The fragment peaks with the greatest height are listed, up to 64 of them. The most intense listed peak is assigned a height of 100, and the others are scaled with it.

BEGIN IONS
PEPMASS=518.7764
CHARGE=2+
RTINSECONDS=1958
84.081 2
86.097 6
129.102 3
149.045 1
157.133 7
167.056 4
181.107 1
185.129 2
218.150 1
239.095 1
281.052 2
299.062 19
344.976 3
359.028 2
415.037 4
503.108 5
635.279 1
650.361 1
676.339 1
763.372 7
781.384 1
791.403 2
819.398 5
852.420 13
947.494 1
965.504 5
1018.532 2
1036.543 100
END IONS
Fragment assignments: 218.150 -> y2 +KA | 650.361 -> y5 +RFE | 852.420 -> y7 +SD | 965.504 -> y8 +L | 185.129 -> b2 +AL | 819.398 -> b7 | 947.494 -> b8 +K | 157.133 -> a2 | 791.403 -> a7 | 1036.543 -> p | 84.081 -> imm K-NH3 | 86.097 -> imm L/I
Potential peptides:
1) ALSDRFEKA (prob. 99%)
Modifications: none
Molecular formula: C45H73N13O15
Calculated monoisotopic mass: 1035.5349 Da
Matched intensity: 71%
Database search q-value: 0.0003
Species: Homo sapiens
Observed mass: 1035.538 Da
Residues whose order the peaks leave open: S3-D4, R5-E7

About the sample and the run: The analysed material came from Homo sapiens. Experimental condition: run type: fraction series; strain: SK-N-MC expressing HLA-A*02:01; material: cells; health: Ewing sarcoma; treatment: untreated; extract: HLA class I peptides (bb7.2 immunoprecipitation); fraction: 3. The analysis was done without digesting the sample with a protease. Acquisition was done on Orbitrap Fusion.